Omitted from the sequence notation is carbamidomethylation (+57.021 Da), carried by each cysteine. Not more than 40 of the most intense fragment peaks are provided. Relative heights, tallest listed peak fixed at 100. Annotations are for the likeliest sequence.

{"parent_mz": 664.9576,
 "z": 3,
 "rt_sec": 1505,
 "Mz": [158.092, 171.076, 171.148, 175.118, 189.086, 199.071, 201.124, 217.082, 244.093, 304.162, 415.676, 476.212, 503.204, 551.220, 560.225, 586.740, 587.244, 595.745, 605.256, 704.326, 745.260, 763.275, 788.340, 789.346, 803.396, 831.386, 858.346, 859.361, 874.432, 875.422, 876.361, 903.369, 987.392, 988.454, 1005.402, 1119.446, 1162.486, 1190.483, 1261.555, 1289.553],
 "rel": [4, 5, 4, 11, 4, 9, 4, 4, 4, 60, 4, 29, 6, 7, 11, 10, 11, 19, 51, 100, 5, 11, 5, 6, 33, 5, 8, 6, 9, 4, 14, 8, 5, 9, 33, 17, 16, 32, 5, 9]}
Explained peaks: 158.092 y1-NH3; 175.118 y1; 189.086 a2; 199.071 b2-H2O; 217.082 b2; 244.093 int(EN); 304.162 y2; 476.212 y4; 503.204 b8^2+; 551.220 b9-H2O^2+; 560.225 b9^2+; 586.740 b10-H2O^2+; 587.244 y5-H2O; 595.745 b10^2+; 605.256 y5; 704.326 y6; 745.260 b6-H2O; 763.275 b6; 803.396 y7; 831.386 y14^2+; 858.346 b7-H2O; 874.432 y8; 876.361 b7; 987.392 b8-H2O; 1005.402 b8; 1119.446 b9; 1162.486 a10; 1190.483 b10; 1261.555 a11; 1289.553 b11
Sequence: [+42.0106]-SSDCRDLENAVVEGDER
Match confidence: very likely, 85%
Runners-up: another sequence or form (long shot, 15%)
Modifications: acetylation on the N-terminus
Formula: C77H125N25O35S
Theoretical neutral mass: 1991.8491 Da
Error: +1.0 ppm
Bonds covered: 12 of 16
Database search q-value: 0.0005
Precursor neutral mass: 1991.851 Da
Order taken from the database: S1-S2, C4-D6, G14-D15

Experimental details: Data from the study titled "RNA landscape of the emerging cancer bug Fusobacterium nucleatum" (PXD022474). The sample was taken from Fusobacterium nucleatum subsp. nucleatum ATCC 23726. Sample conditions: strain: ATCC 23726. Proteolytic enzyme: trypsin. Fragment spectra were generated by HCD and measured on Orbitrap Fusion.